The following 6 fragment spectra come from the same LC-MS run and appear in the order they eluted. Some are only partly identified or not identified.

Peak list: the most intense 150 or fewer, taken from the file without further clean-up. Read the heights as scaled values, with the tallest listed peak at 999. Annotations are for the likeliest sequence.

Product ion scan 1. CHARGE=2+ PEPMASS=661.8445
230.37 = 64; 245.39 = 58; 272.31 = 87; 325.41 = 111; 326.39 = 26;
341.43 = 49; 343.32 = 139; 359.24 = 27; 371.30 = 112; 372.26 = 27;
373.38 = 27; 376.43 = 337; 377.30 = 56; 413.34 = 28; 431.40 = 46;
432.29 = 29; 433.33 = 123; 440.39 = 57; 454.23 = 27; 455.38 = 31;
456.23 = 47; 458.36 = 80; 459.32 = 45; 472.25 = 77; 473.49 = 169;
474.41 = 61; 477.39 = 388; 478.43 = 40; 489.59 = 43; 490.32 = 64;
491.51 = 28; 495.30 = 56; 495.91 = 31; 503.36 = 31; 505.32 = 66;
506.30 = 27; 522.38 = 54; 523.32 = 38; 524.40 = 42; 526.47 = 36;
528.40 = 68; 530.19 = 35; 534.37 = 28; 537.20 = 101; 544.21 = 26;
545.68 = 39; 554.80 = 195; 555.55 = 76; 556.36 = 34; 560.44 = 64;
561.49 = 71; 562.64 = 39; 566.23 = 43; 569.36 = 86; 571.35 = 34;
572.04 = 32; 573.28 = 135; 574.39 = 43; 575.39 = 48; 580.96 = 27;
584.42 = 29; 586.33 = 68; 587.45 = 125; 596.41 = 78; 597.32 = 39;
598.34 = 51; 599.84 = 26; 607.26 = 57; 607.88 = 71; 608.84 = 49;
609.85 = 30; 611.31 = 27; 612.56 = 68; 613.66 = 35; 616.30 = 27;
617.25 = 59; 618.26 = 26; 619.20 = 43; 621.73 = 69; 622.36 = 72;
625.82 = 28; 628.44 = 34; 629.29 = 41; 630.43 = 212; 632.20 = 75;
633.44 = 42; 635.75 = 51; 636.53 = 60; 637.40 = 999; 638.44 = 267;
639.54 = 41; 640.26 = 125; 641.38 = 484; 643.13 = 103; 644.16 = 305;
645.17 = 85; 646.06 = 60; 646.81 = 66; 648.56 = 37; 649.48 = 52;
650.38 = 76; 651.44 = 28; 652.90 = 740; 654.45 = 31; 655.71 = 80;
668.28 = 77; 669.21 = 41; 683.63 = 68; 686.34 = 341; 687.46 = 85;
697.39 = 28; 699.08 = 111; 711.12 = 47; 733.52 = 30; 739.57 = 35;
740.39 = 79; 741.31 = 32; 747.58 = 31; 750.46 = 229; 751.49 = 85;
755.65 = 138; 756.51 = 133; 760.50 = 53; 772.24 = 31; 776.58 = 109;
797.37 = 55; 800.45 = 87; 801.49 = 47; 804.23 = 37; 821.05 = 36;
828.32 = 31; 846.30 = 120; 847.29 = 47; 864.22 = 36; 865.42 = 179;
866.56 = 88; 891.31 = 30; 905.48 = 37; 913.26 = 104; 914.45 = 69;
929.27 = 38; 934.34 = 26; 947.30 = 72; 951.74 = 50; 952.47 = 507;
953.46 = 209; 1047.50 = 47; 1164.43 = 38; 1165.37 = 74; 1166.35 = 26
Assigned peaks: y3 at 637.40, prec-H2O++ at 652.90, y6 at 952.47, y2 at 477.39, b7 at 686.34, y1 at 376.43, y3 isotope at 638.44, y4 at 750.46, y6 isotope at 953.46, y8++ at 554.80, y5 at 865.42, b6 at 573.28, y5++ at 433.33, b8 at 846.30, b4 at 371.30, y5 isotope at 866.56, y4 isotope at 751.49, b7 isotope at 687.46, y1 isotope at 377.30, b8 isotope at 847.29, b6 isotope at 574.39, y2 isotope at 478.43, y1-NH3 at 359.24, b4 isotope at 372.26
Peptide matches:
1) VDGVSDIC(+57.02)TK(+229.16) (confidence 99%)

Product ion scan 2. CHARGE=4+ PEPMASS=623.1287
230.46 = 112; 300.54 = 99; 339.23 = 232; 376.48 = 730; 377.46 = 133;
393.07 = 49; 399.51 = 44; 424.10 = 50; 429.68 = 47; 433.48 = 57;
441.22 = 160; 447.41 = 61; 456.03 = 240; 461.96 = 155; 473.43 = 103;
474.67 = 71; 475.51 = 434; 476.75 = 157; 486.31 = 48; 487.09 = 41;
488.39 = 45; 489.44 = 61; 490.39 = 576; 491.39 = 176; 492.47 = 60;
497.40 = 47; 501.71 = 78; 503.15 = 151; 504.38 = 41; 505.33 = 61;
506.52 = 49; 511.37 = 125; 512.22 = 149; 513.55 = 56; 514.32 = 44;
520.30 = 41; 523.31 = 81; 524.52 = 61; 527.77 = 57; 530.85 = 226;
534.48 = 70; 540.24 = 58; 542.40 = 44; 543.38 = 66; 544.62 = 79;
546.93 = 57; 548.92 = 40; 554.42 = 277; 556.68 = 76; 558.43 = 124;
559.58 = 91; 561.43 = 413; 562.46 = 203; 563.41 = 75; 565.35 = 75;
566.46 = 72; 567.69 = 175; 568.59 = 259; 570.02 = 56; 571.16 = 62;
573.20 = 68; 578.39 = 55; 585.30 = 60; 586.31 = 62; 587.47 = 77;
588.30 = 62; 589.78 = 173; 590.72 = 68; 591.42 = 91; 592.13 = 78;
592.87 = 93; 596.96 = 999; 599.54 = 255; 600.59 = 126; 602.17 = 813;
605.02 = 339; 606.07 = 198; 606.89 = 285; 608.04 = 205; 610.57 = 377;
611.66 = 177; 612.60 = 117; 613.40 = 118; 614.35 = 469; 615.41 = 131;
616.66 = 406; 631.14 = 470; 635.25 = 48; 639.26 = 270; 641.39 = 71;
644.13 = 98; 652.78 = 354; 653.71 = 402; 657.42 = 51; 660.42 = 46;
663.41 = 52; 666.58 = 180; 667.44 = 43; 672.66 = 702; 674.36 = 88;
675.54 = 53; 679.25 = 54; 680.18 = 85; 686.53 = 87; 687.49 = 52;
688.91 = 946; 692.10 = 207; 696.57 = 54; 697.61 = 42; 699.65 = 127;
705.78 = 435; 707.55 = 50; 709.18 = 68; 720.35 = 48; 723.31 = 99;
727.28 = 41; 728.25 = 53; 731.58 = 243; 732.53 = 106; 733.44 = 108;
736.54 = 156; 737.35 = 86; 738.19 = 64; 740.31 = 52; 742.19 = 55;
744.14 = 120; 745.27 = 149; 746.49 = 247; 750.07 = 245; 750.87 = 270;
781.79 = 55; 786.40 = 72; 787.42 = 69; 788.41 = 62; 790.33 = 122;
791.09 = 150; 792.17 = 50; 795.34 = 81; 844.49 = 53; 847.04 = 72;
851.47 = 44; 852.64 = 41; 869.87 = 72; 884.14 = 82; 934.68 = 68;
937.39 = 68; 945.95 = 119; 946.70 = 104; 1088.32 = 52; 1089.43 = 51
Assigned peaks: y1 at 376.48, b14+++ at 672.66, y13+++ at 631.14, b15+++ at 705.78, y2 at 475.51, y8++ at 554.42, b3 at 599.54, b8++ at 692.10, y1 isotope at 377.46, b3 isotope at 600.59, y9++ at 733.44, b3++ at 300.54, b12++ at 884.14, b4 at 696.57
Peptide matches:
1) IQK(+229.16)PTLDK(+229.16)PSAETFVK(+229.16) (confidence 98%)

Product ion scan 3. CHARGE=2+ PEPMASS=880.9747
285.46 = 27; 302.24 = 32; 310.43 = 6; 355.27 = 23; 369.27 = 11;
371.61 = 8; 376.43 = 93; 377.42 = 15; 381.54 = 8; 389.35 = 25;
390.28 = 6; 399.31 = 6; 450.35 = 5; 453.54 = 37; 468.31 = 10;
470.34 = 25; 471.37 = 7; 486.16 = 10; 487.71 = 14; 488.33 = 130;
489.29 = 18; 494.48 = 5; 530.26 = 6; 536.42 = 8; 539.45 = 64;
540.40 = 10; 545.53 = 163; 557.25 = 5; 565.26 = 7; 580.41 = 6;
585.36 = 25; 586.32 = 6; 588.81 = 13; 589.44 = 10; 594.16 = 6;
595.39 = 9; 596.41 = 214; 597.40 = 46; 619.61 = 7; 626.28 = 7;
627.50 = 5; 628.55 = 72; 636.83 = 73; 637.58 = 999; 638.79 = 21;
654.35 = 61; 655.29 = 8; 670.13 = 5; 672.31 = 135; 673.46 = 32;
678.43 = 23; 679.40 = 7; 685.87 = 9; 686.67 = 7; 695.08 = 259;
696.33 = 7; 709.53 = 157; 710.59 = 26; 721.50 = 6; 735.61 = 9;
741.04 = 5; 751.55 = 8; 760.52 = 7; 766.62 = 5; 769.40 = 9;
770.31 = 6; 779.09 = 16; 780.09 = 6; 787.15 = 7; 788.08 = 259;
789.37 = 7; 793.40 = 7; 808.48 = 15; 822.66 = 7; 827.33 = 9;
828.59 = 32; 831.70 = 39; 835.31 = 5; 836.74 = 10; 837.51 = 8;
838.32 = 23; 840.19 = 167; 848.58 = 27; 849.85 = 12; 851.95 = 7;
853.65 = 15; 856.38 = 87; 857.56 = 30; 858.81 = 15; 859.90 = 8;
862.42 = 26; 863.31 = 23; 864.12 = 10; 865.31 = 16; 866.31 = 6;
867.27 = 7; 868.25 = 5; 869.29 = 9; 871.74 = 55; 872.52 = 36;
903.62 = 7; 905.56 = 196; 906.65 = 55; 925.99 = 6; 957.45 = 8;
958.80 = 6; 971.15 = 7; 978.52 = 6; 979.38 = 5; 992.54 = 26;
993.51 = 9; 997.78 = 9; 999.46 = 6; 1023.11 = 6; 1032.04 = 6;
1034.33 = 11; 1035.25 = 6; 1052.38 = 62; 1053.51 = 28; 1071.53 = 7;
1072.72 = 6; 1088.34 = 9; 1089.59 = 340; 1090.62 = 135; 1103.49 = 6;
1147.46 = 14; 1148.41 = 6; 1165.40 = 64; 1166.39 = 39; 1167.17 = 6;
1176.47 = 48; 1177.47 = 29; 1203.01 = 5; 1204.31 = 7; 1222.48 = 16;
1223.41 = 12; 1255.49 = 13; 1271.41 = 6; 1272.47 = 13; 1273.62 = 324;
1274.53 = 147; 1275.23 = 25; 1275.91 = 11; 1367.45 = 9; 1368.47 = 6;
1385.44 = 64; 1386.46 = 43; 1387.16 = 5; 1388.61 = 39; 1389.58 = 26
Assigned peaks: y10++ at 637.58, y8 at 1089.59, y10 at 1273.62, y11++ at 695.08, y12++ at 788.08, y3 at 596.41, y6 at 905.56, y8++ at 545.53, y4 at 709.53, y10 isotope at 1274.53, y8 isotope at 1090.62, b6 at 672.31, b4 at 488.33, y1 at 376.43, b8 at 856.38, y2 at 539.45, b11 at 1165.40, b10 at 1052.38, b6-H2O at 654.35, y6 isotope at 906.65, y3 isotope at 597.40, b11 isotope at 1166.39, y11 at 1388.61, b6 isotope at 673.46, b8 isotope at 857.56, b10 isotope at 1053.51, y7 at 992.54, y4 isotope at 710.59, y11 isotope at 1389.58, b4-H2O at 470.34, b5 at 585.36, b8-H2O at 838.32, b3-H2O at 355.27, b4 isotope at 489.29, y1 isotope at 377.42, y2 isotope at 540.40, y7 isotope at 993.51, b6-H2O isotope at 655.29, b4-H2O isotope at 471.37, b5 isotope at 586.32
Peptide matches:
1) VSWDPSPSPVLGYK(+229.16) (confidence 99%)

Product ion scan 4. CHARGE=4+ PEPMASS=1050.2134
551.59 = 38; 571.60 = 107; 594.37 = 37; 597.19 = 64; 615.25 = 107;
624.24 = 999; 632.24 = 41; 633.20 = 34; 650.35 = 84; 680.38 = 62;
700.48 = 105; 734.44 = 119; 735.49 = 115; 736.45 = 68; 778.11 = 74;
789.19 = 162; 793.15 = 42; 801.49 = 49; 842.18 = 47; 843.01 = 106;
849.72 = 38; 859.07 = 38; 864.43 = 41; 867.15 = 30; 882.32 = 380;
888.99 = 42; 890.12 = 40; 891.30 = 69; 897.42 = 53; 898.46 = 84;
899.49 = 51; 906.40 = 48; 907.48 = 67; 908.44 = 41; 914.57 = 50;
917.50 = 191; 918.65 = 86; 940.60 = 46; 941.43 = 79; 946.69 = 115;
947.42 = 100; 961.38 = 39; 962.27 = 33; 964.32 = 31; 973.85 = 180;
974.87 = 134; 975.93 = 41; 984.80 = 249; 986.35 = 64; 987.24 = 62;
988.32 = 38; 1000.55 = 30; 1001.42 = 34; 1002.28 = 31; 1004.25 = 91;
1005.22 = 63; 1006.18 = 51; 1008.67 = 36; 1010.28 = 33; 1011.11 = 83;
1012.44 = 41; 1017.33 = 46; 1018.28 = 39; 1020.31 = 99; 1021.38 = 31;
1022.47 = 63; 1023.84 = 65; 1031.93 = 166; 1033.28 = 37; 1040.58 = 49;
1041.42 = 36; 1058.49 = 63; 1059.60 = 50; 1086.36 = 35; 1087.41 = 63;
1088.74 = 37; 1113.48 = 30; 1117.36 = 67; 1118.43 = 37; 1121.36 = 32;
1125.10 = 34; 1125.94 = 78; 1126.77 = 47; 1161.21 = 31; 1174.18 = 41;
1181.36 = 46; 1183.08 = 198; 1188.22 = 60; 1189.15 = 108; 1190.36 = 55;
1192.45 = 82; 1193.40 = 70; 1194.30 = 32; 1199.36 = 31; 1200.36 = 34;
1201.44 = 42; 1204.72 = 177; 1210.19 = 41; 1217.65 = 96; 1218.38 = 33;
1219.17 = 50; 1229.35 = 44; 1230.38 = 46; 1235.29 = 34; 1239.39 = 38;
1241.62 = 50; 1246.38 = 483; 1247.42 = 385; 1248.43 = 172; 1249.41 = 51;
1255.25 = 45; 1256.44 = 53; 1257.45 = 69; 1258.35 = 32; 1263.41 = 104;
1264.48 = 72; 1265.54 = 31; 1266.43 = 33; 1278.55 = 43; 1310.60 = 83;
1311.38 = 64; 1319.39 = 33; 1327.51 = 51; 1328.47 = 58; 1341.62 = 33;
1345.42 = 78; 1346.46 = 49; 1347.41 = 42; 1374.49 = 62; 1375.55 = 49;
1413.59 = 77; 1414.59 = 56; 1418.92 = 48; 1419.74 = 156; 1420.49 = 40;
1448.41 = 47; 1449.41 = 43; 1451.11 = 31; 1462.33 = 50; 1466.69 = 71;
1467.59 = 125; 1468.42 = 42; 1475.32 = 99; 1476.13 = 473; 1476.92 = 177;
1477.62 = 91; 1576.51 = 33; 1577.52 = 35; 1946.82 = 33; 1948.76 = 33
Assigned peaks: y11++ at 624.24, y11 at 1246.38, b23++ at 1476.13, y11 isotope at 1247.42, b13++ at 882.32, b14++ at 917.50, b12++ at 789.19, y25++ at 1467.59, b3 at 571.60, b4 at 700.48, b9 at 1263.41, y9 at 1020.31, y21++ at 1217.65, y5 at 650.35, y22++ at 1310.60, y17++ at 1011.11, b8 at 1192.45, b9 isotope at 1264.48, b8 isotope at 1193.40, b5 at 801.49, y8 at 906.40, y9 isotope at 1021.38
Peptide matches:
1) (+229.16)-DLIETC(+57.02)C(+57.02)AAGQQWAIDNDEC(+57.02)QEIPENGAQSDIC(+57.02)R via the M+2 peak (confidence 75%)
2) (+229.16)-DLIETC(+57.02)C(+57.02)AAGQQWAIDN(+0.98)DEC(+57.02)QEIPENGAQSDIC(+57.02)R via the M+1 peak (confidence 10%)
3) (+229.16)-DLIETC(+57.02)C(+57.02)AAGQ(+0.98)QWAIDNDEC(+57.02)QEIPENGAQSDIC(+57.02)R via the M+1 peak (confidence 5%)
4) (+229.16)-DLIETC(+57.02)C(+57.02)AAGQQWAIDNDEC(+57.02)QEIPEN(+0.98)GAQSDIC(+57.02)R via the M+1 peak (confidence 5%)

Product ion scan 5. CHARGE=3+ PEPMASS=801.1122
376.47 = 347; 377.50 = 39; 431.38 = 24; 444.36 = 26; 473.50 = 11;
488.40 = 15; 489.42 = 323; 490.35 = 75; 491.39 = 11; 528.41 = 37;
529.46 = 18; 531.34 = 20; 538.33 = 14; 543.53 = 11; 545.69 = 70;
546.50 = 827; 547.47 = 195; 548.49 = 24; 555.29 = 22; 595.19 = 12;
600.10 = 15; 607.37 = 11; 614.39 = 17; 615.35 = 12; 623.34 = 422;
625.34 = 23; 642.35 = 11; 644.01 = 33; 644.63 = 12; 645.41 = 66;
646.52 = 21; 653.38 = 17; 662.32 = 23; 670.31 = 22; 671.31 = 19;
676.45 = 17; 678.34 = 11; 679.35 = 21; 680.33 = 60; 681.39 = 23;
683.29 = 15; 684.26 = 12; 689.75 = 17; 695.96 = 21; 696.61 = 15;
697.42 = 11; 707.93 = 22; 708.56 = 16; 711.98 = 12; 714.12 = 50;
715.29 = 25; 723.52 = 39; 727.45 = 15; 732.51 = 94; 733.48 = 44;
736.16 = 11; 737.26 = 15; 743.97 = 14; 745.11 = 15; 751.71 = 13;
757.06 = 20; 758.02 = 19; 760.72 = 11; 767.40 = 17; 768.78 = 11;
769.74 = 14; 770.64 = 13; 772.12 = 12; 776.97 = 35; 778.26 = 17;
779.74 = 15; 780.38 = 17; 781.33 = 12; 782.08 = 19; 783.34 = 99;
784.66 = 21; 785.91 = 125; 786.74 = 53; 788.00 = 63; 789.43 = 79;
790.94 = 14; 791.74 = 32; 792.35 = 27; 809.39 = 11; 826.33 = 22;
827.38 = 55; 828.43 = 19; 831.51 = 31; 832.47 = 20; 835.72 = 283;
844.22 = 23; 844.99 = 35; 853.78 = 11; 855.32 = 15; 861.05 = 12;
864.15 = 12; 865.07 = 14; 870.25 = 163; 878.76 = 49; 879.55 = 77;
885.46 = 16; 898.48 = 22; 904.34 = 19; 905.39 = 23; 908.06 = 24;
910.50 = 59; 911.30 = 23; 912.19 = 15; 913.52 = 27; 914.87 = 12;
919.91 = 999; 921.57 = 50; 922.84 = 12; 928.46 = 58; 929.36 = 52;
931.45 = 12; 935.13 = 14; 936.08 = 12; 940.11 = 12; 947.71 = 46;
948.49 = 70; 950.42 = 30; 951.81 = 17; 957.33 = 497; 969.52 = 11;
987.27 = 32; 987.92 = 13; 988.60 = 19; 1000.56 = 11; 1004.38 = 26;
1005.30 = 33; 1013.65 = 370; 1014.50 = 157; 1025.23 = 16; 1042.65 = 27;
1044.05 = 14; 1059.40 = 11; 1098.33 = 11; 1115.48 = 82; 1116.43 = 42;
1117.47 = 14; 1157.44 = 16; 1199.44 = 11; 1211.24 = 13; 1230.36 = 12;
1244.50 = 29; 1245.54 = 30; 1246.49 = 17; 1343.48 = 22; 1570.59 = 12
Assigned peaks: b18-H2O++ at 919.91, y3 at 546.50, b19++ at 957.33, b20++ at 1013.65, y1 at 376.47, y2 at 489.42, b16++ or y14-H2O++ at 835.72, y3 isotope at 547.47, b17-H2O++ at 870.25, b15++ at 785.91, y5 at 732.51, b11 at 1115.48, y2 isotope at 490.35, y4 at 645.41, y13++ at 788.00, b8 at 827.38, y5 isotope at 733.48, b11 isotope at 1116.43, y1 isotope at 377.50, y10++ at 644.01, y6 at 831.51, y18++ at 1042.65, y12++ at 707.93, y4 isotope at 646.52, y6 isotope at 832.47, b8 isotope at 828.43
Peptide matches:
1) DTTPLSVLC(+57.02)GADIQVVSVGIK(+229.16) (confidence 99%)

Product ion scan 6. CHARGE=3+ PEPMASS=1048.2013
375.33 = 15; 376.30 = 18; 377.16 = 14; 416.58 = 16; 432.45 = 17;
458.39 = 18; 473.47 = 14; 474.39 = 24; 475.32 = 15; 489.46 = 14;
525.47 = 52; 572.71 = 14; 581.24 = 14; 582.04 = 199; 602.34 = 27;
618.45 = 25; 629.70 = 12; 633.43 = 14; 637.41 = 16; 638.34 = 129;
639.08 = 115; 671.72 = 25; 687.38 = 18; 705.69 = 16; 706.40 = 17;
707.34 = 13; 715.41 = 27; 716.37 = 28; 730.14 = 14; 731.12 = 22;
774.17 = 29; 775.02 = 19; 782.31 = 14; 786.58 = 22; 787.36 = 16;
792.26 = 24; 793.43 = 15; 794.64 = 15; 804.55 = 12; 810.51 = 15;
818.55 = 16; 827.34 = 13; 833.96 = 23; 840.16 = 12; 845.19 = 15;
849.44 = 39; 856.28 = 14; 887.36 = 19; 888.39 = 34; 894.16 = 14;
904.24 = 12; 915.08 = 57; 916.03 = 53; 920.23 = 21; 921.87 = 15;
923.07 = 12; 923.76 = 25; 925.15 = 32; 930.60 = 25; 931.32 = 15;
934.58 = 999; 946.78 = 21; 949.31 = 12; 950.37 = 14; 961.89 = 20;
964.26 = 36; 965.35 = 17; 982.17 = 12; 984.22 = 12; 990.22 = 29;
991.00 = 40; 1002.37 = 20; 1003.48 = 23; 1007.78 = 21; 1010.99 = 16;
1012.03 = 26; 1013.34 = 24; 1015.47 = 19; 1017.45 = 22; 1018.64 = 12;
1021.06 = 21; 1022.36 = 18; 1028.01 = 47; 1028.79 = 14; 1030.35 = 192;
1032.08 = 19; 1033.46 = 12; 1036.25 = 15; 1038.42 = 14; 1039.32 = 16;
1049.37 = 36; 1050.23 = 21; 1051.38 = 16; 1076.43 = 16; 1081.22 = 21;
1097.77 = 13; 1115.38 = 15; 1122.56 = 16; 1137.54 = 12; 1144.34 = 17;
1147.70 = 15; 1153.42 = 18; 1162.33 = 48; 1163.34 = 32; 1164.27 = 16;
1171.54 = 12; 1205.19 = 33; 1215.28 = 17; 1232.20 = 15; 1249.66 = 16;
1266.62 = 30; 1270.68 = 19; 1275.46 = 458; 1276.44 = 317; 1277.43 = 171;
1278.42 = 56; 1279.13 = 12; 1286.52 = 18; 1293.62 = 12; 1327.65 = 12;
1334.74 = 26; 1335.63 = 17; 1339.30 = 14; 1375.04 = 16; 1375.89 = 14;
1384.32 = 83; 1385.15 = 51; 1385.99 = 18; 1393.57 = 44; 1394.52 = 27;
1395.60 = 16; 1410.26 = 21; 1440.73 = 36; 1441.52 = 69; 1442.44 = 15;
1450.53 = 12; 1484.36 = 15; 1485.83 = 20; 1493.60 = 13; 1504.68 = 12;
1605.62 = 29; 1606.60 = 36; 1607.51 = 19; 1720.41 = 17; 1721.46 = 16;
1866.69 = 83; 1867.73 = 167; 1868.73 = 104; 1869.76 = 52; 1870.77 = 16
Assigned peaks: b10 at 1275.46, b10 isotope at 1276.44, b9++ at 582.04, b10++ at 638.34, b23++ at 1384.32, y16 at 1866.69, b9 at 1162.33, y12-NH3 at 1393.57, b6 at 849.44, b24++ at 1440.73, b9 isotope at 1163.34, b5-H2O at 774.17, y5 at 602.34, y12-NH3 isotope at 1394.52, y6 at 715.41, b5 at 792.26, b7 at 920.23, b5 isotope at 793.43
Peptide matches:
1) (+229.16)-DIC(+57.02)SSGAELLPPFDC(+57.02)LSYTALQVLSR via the M+1 peak (confidence 80%)
2) (+229.16)-DIC(+57.02)SSGAELLPPFDC(+57.02)LSYTALQ(+0.98)VLSR (confidence 20%)

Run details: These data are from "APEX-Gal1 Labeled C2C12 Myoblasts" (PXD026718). The sample was sourced from Mus musculus. The study looks for cell-surface interaction partners of the glycan binding protein galectin-1 in mouse myoblasts, since these interactions influence myogenic differentiation. A proximity labeling (APEX) galectin-1 construct biotinylated nearby proteins, which were enriched on streptavidin and quantified by TMT-multiplexed LC-MS/MS. Sample details: strain: C2C12; material: myoblast cells; treatment: APEX-galectin-1 proximity labeling; extract: streptavidin enrichment of biotinylated proteins. Peptides were produced with trypsin as the protease. The peptide ions were fragmented by CID; the mass spectrometer was Orbitrap Fusion. MS2 resolution: low (0.5 m/z tolerance).